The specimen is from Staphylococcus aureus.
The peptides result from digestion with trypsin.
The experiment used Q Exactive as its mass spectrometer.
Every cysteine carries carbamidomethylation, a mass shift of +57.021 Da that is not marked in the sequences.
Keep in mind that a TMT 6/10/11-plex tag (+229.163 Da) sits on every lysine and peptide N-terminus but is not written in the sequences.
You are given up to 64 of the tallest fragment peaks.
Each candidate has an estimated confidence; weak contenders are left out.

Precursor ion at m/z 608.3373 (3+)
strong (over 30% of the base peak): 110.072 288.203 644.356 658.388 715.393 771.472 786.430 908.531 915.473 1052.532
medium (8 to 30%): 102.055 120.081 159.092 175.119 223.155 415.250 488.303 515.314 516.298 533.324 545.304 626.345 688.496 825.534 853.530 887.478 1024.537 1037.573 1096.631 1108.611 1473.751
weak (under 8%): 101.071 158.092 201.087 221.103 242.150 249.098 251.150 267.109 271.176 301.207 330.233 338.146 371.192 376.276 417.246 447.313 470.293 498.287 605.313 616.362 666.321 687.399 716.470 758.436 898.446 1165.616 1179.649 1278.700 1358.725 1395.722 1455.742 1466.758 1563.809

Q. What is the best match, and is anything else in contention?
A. {"ANTQAAEHILQEIR": 0.99}

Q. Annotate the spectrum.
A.
  101.071 imm Q
  102.055 imm E
  110.072 imm H
  158.092 y1-NH3
  175.119 y1
  201.087 int. AE
  223.155 int. HI-CO
  242.150 int. LQ
  249.098 int. EH-H2O
  251.150 int. HI
  267.109 int. EH
  271.176 y2-NH3
  288.203 y2
  301.207 b1
  338.146 int. AEH
  371.192 int. LQE
  415.250 b2
  417.246 y3
  488.303 a3
  498.287 b3-H2O
  516.298 b3
  545.304 y4
  616.362 a4
  626.345 b4-H2O
  644.356 b4
  658.388 y5
  687.399 a5
  715.393 b5
  758.436 a6
  771.472 y6
  786.430 b6
  887.478 a7
  898.446 b7-NH3
  908.531 y7
  915.473 b7
  1024.537 a8
  1037.573 y8
  1052.532 b8
  1108.611 y9
  1165.616 b9
  1179.649 y10
  1278.700 b10

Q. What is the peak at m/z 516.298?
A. Ion b3 is the peak at m/z 516.298: the first 3 residues (ANT), charge 1+.

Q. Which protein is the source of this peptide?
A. 3-hydroxy-3-methylglutaryl coenzyme A reductase (mvaA, A0A0D6GTK5), residues 410 to 423.

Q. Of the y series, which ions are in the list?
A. y1, y2, y3, y4, y5, y6, y7, y8, y9 and y10.